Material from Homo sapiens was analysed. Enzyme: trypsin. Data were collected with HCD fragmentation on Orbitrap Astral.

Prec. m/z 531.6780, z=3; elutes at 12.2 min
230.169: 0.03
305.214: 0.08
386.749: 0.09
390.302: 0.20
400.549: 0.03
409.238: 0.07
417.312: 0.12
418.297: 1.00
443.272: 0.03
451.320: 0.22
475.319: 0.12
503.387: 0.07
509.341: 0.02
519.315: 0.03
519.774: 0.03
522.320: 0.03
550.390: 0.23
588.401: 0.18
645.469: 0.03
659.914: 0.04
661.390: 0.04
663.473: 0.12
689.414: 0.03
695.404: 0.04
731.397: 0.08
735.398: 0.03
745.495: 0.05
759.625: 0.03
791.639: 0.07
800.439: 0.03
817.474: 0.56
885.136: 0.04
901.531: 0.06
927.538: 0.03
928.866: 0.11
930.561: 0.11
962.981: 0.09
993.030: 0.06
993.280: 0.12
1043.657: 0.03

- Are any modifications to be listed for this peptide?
  Yes. Mods: a TMTpro tag on the N-terminus and a TMTpro tag on K9.

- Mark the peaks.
  cleaved tag	305.214
a1	390.302
b1	418.297
y1	451.320
b2	475.319
y2	550.390
b3	588.401
y3	663.473
b5-NH3	800.439
b5	817.474
b6	930.561
b7	1043.657

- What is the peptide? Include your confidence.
  (tmtpro)-LGLNDILVK(tmtpro) 0.99

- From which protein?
  Stonin-2 (STON2, Q8WXE9), residues 613 to 621.

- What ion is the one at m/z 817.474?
  The peak at m/z 817.474 is the ion b5, which here means the first 5 residues (LGLND), charge 1+.